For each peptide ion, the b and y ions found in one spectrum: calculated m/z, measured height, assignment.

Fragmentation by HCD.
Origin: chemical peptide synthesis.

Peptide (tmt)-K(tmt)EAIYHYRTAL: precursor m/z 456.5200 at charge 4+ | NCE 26
132.10 <7> [y1+]
203.14 <1> [y2+]
358.74 <6> [b2++]
380.71 <22> [y6++]
394.26 <27> [b3++]
400.91 <20> [b6+++]
450.80 <88> [b4++]
455.26 <2> [b7+++]
460.29 <11> [y4+]
462.24 <6> [y7++]
507.30 <4> [b8+++]
532.33 <100> [b5++]
540.98 <5> [b9+++]
554.30 <1> [y9++]
564.66 <26> [b10+++]
600.86 <6> [b6++]
623.35 <58> [y5+]
760.41 <17> [y6+]
923.47 <3> [y7+]

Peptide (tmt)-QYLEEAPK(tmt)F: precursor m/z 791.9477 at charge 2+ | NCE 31
358.23 <68> [b1+]
521.29 <41> [b2+]
523.34 <5> [y2+]
620.40 <100> [y3+]
634.38 <29> [b3+]
691.43 <41> [y4+]
709.41 <23> [b8++]
763.42 <33> [b4+]
820.48 <20> [y5+]
892.46 <43> [b5+]
949.52 <18> [y6+]
963.50 <41> [b6+]
1062.60 <15> [y7+]
1225.67 <20> [y8+]

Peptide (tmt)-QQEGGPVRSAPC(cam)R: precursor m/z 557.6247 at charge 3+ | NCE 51
175.12 <100> [y1+]
335.15 <11> [y2+]
358.23 <94> [b1+]
432.20 <47> [y3+]
486.29 <65> [b2+]
503.24 <26> [y4+]
528.77 <9> [y10++]
541.30 <18> [b8++]
584.82 <10> [b9++]
590.27 <47> [y5+]
615.33 <27> [b3+]
672.35 <38> [b4+]
729.37 <99> [b5+]
1056.54 <7> [y10+]

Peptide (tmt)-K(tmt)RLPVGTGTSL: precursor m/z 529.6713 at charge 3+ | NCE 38
132.10 <80> [y1+]
219.13 <100> [y2+]
294.22 <1> [b1++]
320.18 <2> [y3+]
372.27 <11> [b2++]
428.81 <8> [b3++]
526.87 <10> [b5++]
555.38 <13> [b6++]
587.43 <1> [b1+]
605.91 <16> [b7++]
634.42 <63> [b8++]
684.94 <41> [b9++]
728.46 <22> [b10++]

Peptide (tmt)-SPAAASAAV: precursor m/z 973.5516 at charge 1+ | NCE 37
189.12 <3> [y2+]
317.20 <100> [b1+]
414.26 <4> [b2+]
485.29 <61> [b3+]
556.33 <84> [b4+]
627.37 <54> [b5+]
657.36 <6> [y8+]
714.40 <48> [b6+]
785.44 <26> [b7+]
856.47 <12> [b8+]

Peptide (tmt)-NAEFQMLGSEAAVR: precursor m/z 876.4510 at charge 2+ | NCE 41
175.12 <100> [y1+]
274.19 <10> [y2+]
344.21 <86> [b1+]
345.22 <13> [y3+]
415.25 <45> [b2+]
416.26 <61> [y4+]
544.29 <79> [b3+]
545.30 <15> [y5+]
632.34 <4> [y6+]
689.36 <14> [y7+]
691.36 <27> [b4+]
802.44 <12> [y8+]
819.42 <54> [b5+]
933.48 <13> [y9+]
950.46 <27> [b6+]
1061.54 <8> [y10+]
1063.54 <6> [b7+]
1120.57 <3> [b8+]
1207.60 <2> [b9+]
1208.61 <14> [y11+]
1336.64 <2> [b10+]
1337.65 <4> [y12+]
1408.69 <3> [y13+]

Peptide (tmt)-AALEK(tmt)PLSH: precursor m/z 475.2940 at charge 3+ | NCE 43
156.08 <100> [y1+]
243.11 <27> [y2+]
301.21 <18> [b1+]
356.19 <3> [y3+]
372.24 <46> [b2+]
453.25 <5> [y4+]
485.33 <45> [b3+]
486.32 <92> [b5++]
534.84 <10> [b6++]
591.39 <10> [b7++]
614.37 <46> [b4+]
634.90 <2> [b8++]
939.55 <1> [y6+]

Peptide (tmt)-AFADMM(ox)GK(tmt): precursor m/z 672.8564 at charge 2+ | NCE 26
301.21 <38> [b1+]
376.28 <17> [y1+]
433.30 <20> [y2+]
448.28 <27> [b2+]
519.31 <17> [b3+]
580.33 <8> [y3+]
634.34 <100> [b4+]
711.37 <60> [y4+]
765.38 <13> [b5+]
826.40 <15> [y5+]
897.44 <14> [y6+]
912.42 <5> [b6+]
1044.51 <23> [y7+]

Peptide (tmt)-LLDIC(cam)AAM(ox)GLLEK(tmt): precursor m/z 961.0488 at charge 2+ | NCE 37
343.25 <46> [b1+]
376.28 <42> [y1+]
456.34 <23> [b2+]
505.32 <23> [y2+]
571.37 <100> [b3+]
618.40 <21> [y3+]
684.45 <23> [b4+]
731.49 <5> [y4+]
788.51 <21> [y5+]
844.48 <20> [b5+]
915.52 <17> [b6+]
935.54 <2> [y6+]
986.55 <17> [b7+]
1006.58 <2> [y7+]
1077.62 <1> [y8+]
1133.59 <1> [b8+]
1190.61 <2> [b9+]
1237.65 <2> [y9+]
1303.70 <2> [b10+]
1350.73 <2> [y10+]

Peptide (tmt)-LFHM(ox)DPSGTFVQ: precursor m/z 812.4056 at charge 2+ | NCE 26
147.08 <12> [y1+]
246.14 <6> [y2+]
343.25 <3> [b1+]
393.21 <3> [y3+]
490.32 <4> [b2+]
493.75 <2> [b6++]
537.27 <7> [b7++]
565.78 <9> [b8++]
616.30 <42> [b9++]
627.38 <11> [b3+]
689.84 <100> [b10++]
735.37 <14> [y7+]
739.37 <99> [b11++]
774.42 <9> [b4+]
850.39 <1> [y8+]
889.44 <39> [b5+]
986.50 <1> [b6+]
997.43 <1> [y9+]
1073.53 <6> [b7+]
1130.55 <5> [b8+]
1231.60 <7> [b9+]
1378.67 <7> [b10+]
1477.73 <5> [b11+]

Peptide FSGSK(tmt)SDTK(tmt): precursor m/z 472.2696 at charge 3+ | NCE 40
235.11 <16> [b2+]
239.17 <1> [y2++]
376.28 <46> [y1+]
477.32 <100> [y2+]
518.82 <19> [y5++]
562.34 <16> [y6++]
590.85 <55> [y7++]
592.35 <26> [y3+]
634.37 <47> [y8++]
679.38 <40> [y4+]
823.45 <4> [b6+]